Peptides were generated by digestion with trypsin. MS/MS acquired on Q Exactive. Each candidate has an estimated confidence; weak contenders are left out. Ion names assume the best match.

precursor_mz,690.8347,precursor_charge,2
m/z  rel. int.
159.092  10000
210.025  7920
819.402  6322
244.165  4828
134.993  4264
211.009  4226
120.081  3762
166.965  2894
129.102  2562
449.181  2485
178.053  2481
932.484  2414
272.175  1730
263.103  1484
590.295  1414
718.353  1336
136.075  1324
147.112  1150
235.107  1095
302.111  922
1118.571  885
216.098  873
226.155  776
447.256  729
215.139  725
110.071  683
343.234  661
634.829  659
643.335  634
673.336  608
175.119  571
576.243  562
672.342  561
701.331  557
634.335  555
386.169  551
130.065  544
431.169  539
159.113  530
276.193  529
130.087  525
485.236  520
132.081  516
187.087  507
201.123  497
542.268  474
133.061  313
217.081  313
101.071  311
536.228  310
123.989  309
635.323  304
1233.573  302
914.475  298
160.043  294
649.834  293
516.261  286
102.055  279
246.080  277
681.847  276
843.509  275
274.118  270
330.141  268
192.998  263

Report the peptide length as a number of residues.
It has 11 residues.

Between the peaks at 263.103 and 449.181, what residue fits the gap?
A gap of 186.078 fits tryptophan (W), residue mass 186.079.

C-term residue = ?
The residue is lysine (K).

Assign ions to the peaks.
101.071: imm. Q, 120.081: imm. F, 129.102: y1-H2O, 130.087: y1-NH3, 147.112: y1, 159.092: imm. W, 215.139: internal LT, 216.098: internal QS, 226.155: y2-H2O, 235.107: a2, 244.165: y2, 263.103: b2, 274.118: internal DW-CO, 302.111: internal DW, 343.234: y3, 431.169: b3-H2O, 449.181: b3, 590.295: y5, 701.331: y6-NH3, 718.353: y6, 819.402: y7, 914.475: y8-H2O, 932.484: y8, 1118.571: y9

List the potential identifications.
* FDWLTQSC(+57.02)VPK: very strong

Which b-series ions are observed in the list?
b2 and b3.

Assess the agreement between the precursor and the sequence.
theoretical_mz=690.8345; error=+0.3 ppm.

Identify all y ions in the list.
y1, y2, y3, y5, y6, y7, y8 and y9.

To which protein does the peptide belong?
Mucin 11A (Muc11A, X2JBD0), residues 1534 to 1544.